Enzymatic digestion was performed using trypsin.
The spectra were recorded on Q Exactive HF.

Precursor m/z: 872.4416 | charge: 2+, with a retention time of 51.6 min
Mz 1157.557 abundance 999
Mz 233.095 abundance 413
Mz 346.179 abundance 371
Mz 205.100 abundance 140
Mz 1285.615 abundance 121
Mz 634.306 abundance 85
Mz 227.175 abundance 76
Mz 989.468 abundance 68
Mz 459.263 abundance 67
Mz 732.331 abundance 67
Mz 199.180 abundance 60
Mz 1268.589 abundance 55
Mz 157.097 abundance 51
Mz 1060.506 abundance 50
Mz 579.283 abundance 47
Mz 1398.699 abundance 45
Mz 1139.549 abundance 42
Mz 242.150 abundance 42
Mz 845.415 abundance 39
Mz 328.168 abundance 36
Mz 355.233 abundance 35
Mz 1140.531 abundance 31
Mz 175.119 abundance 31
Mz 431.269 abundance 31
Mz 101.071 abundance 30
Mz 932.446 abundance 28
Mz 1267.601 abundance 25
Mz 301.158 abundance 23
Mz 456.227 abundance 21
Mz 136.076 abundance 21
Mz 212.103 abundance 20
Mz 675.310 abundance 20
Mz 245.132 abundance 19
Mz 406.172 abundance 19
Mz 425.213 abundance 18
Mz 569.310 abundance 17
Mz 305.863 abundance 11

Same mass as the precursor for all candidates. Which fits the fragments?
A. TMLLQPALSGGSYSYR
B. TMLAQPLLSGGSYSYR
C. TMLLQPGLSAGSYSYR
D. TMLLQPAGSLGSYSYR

Answer: D
Compare the matched b and y ions: 13 for A, 8 for B, 12 for C and 15 for D.

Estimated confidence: confident
Interpreted peaks: imm Q = 101.071; imm Y = 136.076; y1 = 175.119; internal-LL-CO = 199.180; a2 = 205.100; internal-LL = 227.175; b2 = 233.095; internal-LQ = 242.150; internal-ML = 245.132; b3-H2O = 328.168; b3 = 346.179; internal-LLQ = 355.233; y3 = 425.213; a4 = 431.269; b4 = 459.263; b5-H2O = 569.310; y11 2+ = 579.283; y12-H2O 2+ = 634.306; y5 = 675.310; y6 = 732.331; y7 = 845.415; y8 = 932.446; y9 = 989.468; y10 = 1060.506; y11-H2O = 1139.549; y11-NH3 = 1140.531; y11 = 1157.557; y12-H2O = 1267.601; y12-NH3 = 1268.589; y12 = 1285.615; y13 = 1398.699